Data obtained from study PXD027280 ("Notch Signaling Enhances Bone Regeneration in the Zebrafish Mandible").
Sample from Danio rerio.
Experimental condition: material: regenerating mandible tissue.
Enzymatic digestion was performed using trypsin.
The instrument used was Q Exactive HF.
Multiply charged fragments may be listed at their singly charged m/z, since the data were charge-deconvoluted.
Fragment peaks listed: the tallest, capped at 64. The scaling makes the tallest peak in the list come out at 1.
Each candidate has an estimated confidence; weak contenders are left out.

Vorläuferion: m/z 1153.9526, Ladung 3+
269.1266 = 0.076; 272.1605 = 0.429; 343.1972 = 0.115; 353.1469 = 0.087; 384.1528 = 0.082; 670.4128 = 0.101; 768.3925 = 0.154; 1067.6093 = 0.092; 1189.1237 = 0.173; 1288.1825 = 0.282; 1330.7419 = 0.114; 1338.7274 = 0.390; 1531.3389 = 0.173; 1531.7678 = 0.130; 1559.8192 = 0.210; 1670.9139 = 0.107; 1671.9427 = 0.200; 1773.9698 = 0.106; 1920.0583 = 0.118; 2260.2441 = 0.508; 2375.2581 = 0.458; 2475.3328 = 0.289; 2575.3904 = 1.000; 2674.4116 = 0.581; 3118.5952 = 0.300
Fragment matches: {"272.16": "b(3)", "343.20": "b(4)", "670.41": "y(6)", "768.39": "b(9)-H2O", "2260.24": "y(21)", "2375.26": "y(22)", "2575.39": "y(24)"}
Hits: {"SIAAGGTDIVTVDGANVFTGGLNNYLLRPIIAEK": "60%"}
Observed mass: 3458.836 Da